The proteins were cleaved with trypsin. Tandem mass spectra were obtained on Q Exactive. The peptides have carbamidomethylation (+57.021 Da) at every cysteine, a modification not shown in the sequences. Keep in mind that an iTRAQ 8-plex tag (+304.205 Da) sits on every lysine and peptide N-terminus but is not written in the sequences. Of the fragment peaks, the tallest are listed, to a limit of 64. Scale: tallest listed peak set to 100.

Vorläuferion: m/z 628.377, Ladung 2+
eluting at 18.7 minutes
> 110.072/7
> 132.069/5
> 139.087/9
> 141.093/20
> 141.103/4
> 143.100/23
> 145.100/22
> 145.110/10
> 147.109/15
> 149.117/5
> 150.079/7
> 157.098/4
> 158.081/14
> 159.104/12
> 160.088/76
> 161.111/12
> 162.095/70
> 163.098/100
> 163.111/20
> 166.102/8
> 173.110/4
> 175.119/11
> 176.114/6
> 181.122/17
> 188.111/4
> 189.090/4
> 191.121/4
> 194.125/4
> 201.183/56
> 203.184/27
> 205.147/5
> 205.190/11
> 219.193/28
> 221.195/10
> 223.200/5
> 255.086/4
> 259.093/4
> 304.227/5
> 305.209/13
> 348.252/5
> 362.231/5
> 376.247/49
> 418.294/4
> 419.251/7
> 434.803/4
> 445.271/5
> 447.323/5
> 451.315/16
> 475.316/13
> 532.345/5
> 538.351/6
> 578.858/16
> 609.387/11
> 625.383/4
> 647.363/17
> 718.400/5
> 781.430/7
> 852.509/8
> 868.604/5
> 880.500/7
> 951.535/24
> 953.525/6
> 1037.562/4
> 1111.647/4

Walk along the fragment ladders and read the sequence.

Since the precursor at m/z 628.377 has charge 2+, its neutral mass is 1254.739 Da.

Reading the y ions from the C-terminus, with water plus a proton (19.018) as the start:
y1 451.315: +432.297 = K(+304.21)
y2 538.351: +87.036 = S
y3 609.387: +71.036 = A
y5 781.430: +172.043 = tentatively D + G, order unknown
y6 880.500: +99.070 = V
MH+ exceeds the last y ion by 375.25, corresponding to A with the terminal +304.21

The b-ion series, read from the N-terminus, with a start of 1.007 (one proton):
b1 376.247: +375.240 = A with the terminal +304.21
b2 475.316: +99.069 = V
b3 532.345: +57.029 = G
b4 647.363: +115.018 = D
b5 718.400: +71.037 = A
The last b ion falls 519.34 short of MH+ minus water, which corresponds to tentatively K(+304.21) + S, order unknown

The peptide in the match is AVGDASK, at 1254.739 Da by calculation.

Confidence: 99%
Matched peaks:
* 305.21 = whole tag
* 348.25 = a1
* 376.25 = b1
* 447.32 = a2
* 451.32 = y1
* 475.32 = b2
* 532.35 = b3
* 538.35 = y2
* 609.39 = y3
* 647.36 = b4
* 718.40 = b5
* 781.43 = y5
* 880.50 = y6